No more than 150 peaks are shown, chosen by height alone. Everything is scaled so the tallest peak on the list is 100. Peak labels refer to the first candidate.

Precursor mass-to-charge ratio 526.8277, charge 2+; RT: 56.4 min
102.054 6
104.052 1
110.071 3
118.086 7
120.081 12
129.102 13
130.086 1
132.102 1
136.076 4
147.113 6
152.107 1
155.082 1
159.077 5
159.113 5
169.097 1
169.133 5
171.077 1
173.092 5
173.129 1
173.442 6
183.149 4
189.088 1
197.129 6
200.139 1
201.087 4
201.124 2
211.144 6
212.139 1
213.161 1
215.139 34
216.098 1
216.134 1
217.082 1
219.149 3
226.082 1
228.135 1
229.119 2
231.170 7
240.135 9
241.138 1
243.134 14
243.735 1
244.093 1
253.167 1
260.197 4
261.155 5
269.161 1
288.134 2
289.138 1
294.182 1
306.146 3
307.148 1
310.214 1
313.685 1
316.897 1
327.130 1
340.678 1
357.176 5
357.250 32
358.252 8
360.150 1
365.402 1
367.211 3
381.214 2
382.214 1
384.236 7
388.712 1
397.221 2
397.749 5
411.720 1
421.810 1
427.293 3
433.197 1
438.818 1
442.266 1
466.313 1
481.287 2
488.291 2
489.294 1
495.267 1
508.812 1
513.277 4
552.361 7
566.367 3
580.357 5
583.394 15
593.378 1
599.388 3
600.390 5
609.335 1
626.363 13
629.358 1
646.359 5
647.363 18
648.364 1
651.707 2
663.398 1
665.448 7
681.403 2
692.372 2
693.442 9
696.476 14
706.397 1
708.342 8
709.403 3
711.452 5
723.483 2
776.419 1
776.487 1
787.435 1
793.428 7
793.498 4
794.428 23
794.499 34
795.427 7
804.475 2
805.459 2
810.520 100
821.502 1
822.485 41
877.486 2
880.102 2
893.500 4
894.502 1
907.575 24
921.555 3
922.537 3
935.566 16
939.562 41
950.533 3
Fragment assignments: 118.086 y(1) +V; 231.170 y(2) +L; 427.293 y(4) +PV; 583.394 y(5) +R; 696.476 y(6) +I; 810.520 y(7) +N; 939.562 y(8) +E; 243.134 b(2) +LE; 357.176 b(3) +N; 626.363 b(5) +IR; 313.685 b(5)++; 822.485 b(7) +PV; 935.566 b(8) +L; 213.161 y(2)-H2O; 566.367 y(5)-NH3; 793.498 y(7)-NH3; 921.555 y(8)-H2O; 922.537 y(8)-NH3; 609.335 b(5)-NH3; 804.475 b(7)-H2O; 805.459 b(7)-NH3; 215.139 a(2); 907.575 a(8); 169.133 int PV-CO; 197.129 int PV; 200.139 int NI-CO; 216.098 int EN-CO; 226.082 int EN-H2O; 228.135 int NI; 244.093 int EN; 310.214 int PVL; 384.236 int NIR; 466.313 int IRPV; 481.287 int NIRP; 513.277 int ENIR; 102.054 imm E
Potential peptides:
- LENIRPVLV	99%
Chemical formula: C48H85N13O13
Explained intensity: 52%
Bonds covered: 7 of 8
Protein match: Elongation factor-like GTPase 1 (EFL1, Q7Z2Z2)
Residues: 136-144
Species: Homo sapiens
Probably mixed in: ASVFGTMPLK (2+), giving 147.113 y(1); 159.077 b(2); 260.197 y(2); 357.250 y(3); 488.291 y(4); 646.359 y(6); 793.428 y(7)

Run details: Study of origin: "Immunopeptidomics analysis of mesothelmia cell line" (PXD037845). Origin (species): Homo sapiens. The peptides went into the measurement without being digested by a protease. MS used: Orbitrap Fusion.